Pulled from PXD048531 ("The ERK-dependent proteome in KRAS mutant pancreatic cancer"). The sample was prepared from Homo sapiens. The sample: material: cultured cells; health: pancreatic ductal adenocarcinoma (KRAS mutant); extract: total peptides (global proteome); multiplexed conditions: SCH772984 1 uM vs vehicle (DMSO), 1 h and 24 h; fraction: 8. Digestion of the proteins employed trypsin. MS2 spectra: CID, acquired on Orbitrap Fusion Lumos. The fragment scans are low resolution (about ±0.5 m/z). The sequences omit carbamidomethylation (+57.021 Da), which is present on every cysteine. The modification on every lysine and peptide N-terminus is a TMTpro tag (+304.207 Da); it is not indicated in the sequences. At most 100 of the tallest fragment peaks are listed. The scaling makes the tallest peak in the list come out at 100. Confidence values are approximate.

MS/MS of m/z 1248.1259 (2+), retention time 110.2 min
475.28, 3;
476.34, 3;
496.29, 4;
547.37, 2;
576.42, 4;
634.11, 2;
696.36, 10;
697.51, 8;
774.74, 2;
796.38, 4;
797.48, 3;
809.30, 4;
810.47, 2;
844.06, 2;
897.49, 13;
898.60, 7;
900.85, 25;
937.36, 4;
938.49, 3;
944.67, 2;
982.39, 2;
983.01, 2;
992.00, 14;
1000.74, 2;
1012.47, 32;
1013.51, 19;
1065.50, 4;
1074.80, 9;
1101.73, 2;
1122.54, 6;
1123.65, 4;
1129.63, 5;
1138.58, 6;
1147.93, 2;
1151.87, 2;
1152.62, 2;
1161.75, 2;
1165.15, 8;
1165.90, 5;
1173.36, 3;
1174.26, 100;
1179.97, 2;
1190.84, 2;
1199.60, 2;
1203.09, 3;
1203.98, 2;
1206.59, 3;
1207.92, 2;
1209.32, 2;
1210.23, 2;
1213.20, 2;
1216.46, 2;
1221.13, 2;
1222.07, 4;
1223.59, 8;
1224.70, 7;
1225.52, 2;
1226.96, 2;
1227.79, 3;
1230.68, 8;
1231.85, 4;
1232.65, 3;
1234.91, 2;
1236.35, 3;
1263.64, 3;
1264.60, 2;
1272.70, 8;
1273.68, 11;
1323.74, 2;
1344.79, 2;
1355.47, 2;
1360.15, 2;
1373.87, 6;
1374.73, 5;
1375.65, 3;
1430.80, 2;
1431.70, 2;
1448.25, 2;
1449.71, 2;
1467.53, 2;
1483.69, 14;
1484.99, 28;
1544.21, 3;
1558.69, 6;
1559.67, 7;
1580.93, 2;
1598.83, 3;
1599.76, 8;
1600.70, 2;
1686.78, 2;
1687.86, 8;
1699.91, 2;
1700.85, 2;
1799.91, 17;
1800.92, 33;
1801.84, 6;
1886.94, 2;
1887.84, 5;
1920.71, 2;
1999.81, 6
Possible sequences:
1. AVTGYTDPYTGQQISLFQAM (confidence 0.99)
Mods: only the fixed ones
Calculated mass: 2494.2375 Da
Mass error: -0.1 ppm
Matched intensity: 33%
Bond coverage: 13 of 19
Source protein: Epiplakin (EPPK1, P58107)
Species: Homo sapiens
Residues whose order the peaks leave open: A1-V2, G4-Y5, P8-Y9, F17-M20
Annotated peaks:
  496.29 y4
  696.36 y6
  809.30 y7
  937.36 y8
  1065.50 y9
  1122.54 y10
  1223.59 y11
  1483.69 y13
  1598.83 y14
  1699.91 y15
  475.28 b2
  576.42 b3
  796.38 b5
  897.49 b6
  1012.47 b7
  1272.70 b9
  1430.80 b11
  1558.69 b12
  1686.78 b13
  1799.91 b14
  1886.94 b15
  1206.59 y11-17
  810.47 y7 M+1
  898.60 b6 M+1
  1013.51 b7 M+1
  1123.65 y10 M+1
  1224.70 y11 M+1
  1431.70 b11 M+1
  1559.67 b12 M+1
  1700.85 y15 M+1